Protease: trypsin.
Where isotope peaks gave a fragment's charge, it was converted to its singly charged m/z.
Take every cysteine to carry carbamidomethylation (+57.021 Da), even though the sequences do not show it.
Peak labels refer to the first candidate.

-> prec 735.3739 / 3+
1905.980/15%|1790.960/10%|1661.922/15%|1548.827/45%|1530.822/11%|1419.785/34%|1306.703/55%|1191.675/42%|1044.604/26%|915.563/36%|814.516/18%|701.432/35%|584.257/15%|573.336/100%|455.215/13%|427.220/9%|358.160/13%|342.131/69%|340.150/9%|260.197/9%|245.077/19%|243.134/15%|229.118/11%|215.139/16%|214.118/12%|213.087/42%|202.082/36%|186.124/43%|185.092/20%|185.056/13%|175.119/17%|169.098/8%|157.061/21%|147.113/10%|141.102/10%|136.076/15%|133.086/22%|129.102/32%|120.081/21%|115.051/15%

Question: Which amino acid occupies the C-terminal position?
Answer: R, arginine.

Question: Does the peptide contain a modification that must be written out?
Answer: No, there is none to report.

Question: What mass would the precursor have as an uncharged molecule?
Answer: Neutral mass: 2203.100 Da; formula: (m/z − 1.00728) × 3.

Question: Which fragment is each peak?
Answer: 120.081 is imm F, 175.119 is y1+, 185.056 is b2-NH3+, 185.092 is PS internal, 186.124 is y3-H2O++, 202.082 is b2+, 213.087 is PD internal, 215.139 is TL internal, 229.118 is ID internal, 243.134 is EI internal, 245.077 is DE internal, 340.150 is DEI-H2O internal, 342.131 is PDE internal, 358.160 is DEI internal, 455.215 is PDEI internal, 573.336 is y5+, 584.257 is PDEIE internal, 701.432 is y6+, 814.516 is y7+, 915.563 is y8+, 1044.604 is y9+, 1191.675 is y10+, 1306.703 is y11+, 1419.785 is y12+, 1530.822 is y13-H2O+, 1548.827 is y13+, 1661.922 is y14+, 1790.960 is y15+, 1905.980 is y16+

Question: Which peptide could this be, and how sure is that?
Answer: SNPDEIEIDFETLKPSTLR
Confidence: 99%
Other candidates: none found